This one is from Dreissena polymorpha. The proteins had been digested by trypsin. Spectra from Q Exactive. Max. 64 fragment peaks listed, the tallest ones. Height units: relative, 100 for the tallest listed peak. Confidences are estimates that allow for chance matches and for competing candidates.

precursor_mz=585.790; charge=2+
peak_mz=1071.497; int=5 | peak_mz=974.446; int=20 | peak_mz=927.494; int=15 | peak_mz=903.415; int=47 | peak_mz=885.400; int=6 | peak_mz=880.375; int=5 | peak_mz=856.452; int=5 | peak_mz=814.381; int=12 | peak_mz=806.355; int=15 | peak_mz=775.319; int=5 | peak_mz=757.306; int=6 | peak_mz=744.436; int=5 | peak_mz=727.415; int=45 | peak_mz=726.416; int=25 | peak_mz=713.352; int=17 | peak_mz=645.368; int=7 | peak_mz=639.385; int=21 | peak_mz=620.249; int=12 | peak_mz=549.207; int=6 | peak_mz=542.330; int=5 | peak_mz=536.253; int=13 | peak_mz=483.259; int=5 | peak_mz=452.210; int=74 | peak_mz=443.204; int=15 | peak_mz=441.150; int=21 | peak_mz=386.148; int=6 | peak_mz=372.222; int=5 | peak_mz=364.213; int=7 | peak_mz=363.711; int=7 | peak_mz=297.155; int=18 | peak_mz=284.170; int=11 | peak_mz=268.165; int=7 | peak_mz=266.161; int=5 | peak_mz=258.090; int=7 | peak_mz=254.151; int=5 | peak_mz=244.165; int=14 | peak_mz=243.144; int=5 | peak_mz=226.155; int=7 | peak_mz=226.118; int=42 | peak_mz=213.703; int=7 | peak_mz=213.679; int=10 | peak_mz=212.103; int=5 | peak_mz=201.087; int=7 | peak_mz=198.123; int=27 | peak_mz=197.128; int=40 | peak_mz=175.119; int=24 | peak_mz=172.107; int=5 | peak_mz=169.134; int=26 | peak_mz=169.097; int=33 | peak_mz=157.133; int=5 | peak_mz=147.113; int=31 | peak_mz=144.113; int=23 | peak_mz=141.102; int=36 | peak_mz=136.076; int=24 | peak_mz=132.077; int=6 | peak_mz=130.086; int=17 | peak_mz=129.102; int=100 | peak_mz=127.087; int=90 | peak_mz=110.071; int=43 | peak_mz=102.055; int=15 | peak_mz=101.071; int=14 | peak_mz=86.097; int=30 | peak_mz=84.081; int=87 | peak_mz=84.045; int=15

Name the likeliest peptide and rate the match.
1) VPAPC[+57.0215]QYAHK | high

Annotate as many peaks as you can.
y1-H2O 129.10
K-NH3 immonium 84.08
y7 2+ 452.21
y7 903.42
H immonium 110.07
b2 197.13
y1 147.11
a2 169.13
Y immonium 136.08
y8 974.45
y1-NH3 130.09
y6 806.36
Q-NH3 immonium 84.05
Q immonium 101.07
y9 2+ 536.25
int. PC[+57.0215]QYA 620.25
y2 284.17
b3 268.17
int. PC[+57.0215]QY 549.21
int. PC[+57.0215]Q 386.15
int. PC[+57.0215]QYAH 757.31
y2-H2O 266.16
y9 1071.50

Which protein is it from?
Piwi (DPMN_150059, A0A9D4J1P3), residues 896 to 905; number of other genes with the same peptide: 1.